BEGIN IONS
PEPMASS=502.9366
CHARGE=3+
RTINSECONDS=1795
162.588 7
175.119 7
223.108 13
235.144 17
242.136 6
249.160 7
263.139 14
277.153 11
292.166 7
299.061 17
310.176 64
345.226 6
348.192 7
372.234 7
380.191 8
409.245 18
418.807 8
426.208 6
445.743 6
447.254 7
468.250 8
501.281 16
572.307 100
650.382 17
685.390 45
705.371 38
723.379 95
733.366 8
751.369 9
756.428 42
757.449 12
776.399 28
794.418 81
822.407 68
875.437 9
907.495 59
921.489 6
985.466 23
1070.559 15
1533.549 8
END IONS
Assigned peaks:
* 235.144 = internal-YV-CO
* 242.136 = b4-H2O(2+)
* 249.160 = internal-IY-CO
* 263.139 = internal-YV
* 277.153 = internal-IY
* 292.166 = y2-H2O
* 310.176 = y2
* 348.192 = internal-YAI
* 372.234 = b3
* 409.245 = y3
* 468.250 = b8(2+)
* 501.281 = b4
* 572.307 = y4
* 685.390 = y5
* 723.379 = a6
* 733.366 = b6-H2O
* 751.369 = b6
* 756.428 = y6
* 794.418 = a7
* 822.407 = b7
Best candidate: SRKESYAIYVYK (confidence 99%)
PTMs: none
Molecular formula: C70H107N17O20
Theoretical neutral mass: 1505.7878 Da
Precursor mass error: +0.1 ppm
Intensity explained: 68%
Cleavages seen: 7 of 11
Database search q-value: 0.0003
Residues whose order the peaks leave open: S1-K3, S5-Y6, Y11-K12

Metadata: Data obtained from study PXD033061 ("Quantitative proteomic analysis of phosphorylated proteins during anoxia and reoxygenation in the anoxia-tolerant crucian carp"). The sample originates from Carassius carassius. Brain tissue lysed, acetone-precipitated, reduced, alkylated and trypsin-digested; phosphopeptides enriched on TiO2; nano-LC C18 50 cm, 180 min gradient; Q Exactive data-dependent top-10 HCD, label-free quantitation. Sample details: material: brain; extract: phosphopeptides (TiO2 enrichment). Peptides were generated by digestion with trypsin. For these measurements the instrument was Q Exactive.